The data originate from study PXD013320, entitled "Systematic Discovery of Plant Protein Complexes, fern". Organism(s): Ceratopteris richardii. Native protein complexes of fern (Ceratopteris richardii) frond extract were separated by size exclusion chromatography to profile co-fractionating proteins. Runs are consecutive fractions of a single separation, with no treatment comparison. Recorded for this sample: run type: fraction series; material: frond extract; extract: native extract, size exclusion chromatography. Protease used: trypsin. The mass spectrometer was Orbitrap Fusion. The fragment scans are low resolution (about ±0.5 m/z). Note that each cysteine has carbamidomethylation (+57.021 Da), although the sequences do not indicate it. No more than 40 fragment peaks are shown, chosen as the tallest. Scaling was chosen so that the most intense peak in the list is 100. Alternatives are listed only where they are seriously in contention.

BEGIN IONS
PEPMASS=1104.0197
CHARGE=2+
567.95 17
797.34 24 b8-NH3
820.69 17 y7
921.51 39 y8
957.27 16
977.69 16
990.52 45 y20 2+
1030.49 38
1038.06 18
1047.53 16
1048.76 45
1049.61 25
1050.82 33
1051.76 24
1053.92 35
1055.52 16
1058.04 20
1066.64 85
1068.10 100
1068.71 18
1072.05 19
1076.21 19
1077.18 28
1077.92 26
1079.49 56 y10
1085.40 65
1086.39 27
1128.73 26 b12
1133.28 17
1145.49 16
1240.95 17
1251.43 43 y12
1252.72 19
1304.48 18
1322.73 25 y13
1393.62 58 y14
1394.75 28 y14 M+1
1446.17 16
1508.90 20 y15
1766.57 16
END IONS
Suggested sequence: QVANATNDAAGDGTTCATVLTR, 90%
Chemical formula: C87H147N29O36S
Calculated monoisotopic mass: 2206.0284 Da
Error: -1.6 ppm
Backbone bonds with an ion: 8 of 21
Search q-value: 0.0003
Measured neutral mass: 2206.025 Da